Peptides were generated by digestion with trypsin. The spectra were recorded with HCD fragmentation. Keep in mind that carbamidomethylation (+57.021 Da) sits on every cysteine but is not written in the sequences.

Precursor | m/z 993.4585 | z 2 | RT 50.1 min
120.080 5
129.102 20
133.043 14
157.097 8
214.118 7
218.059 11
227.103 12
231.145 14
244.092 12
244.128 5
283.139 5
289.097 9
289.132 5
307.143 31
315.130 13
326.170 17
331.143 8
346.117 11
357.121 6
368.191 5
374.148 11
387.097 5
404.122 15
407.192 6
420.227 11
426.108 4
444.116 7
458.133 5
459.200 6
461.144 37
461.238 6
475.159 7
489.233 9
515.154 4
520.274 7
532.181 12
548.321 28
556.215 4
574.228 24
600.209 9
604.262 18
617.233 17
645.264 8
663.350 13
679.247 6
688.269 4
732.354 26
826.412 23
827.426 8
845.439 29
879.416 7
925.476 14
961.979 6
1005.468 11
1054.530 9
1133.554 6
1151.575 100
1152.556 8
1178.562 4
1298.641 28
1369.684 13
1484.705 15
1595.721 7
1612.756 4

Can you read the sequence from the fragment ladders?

Precursor m/z 993.4585 at 2+ works out to 1984.902 Da neutral mass.

Here is the y series, read from the C-terminus and starting from water plus a proton (19.018):
y2 307.143: +288.125 = a gap consistent with C(+57.02) + K
y3 420.227: +113.084 = L/I
y4 548.321: +128.094 = K
y5 663.350: +115.029 = D
y6 826.412: +163.062 = Y
y7 925.476: +99.064 = V
y8 1054.530: +129.054 = E
y9 1151.575: +97.045 = P
y10 1298.641: +147.066 = F
y11 1369.684: +71.043 = A
y12 1484.705: +115.021 = D
y13 1612.756: +128.051 = Q
Last y ion to MH+: 373.15 = a stretch that the mass alone does not identify

The b series goes from the N-terminus, and its starting value is a proton (1.007):
b 157.097: +156.090 = a gap consistent with R, or G + V
b 214.118: +57.021 = G
b 374.148: +160.030 = C(+57.02)
b 617.233: +243.085 = a gap consistent with D + Q, or E + N, or G + W
b 688.269: +71.036 = A

Together the steps give [156.090 Da]GCQDAFPEVYDKL[288.125 Da], with each open stretch written as its mass. L = Leu or Ile.

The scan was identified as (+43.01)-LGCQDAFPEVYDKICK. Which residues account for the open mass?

The gap of 156.090 is (+43.01)-L, calculated 156.090.
The gap of 288.125 is C(+57.02)K, calculated 288.126.
Calculated mass 1984.902 Da; observed 1984.902 Da.

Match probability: 0.99
Fragment assignments:
- 1151.58: y9
- 461.14: internal GCQD
- 307.14: y2
- 548.32: y4
- 1298.64: y10
- 732.35: internal PEVYDK
- 826.41: y6
- 129.10: a1
- 604.26: internal PEVYD
- 326.17: internal PEV
- 617.23: b5
- 1484.71: y12
- 404.12: internal CQD
- 133.04: imm. C(cam)
- 925.48: y7
- 663.35: y5
- 315.13: internal QDA
- 1369.68: y11
- 227.10: internal PE
- 244.09: internal QD
- 218.06: internal GC
- 346.12: internal GCQ
- 420.23: y3
- 374.15: b3
- 489.23: internal PEVY
- 289.10: internal CQ
- 1054.53: y8
- 600.21: b5-NH3
- 157.10: b1
- 214.12: b2
- 475.16: internal CQDA
- 520.27: internal YDKI
- 1133.55: y9-H2O
- 407.19: internal YDK
- 120.08: imm. F
- 244.13: internal DK
- 289.13: y2-H2O
- 1612.76: y13
- 688.27: b6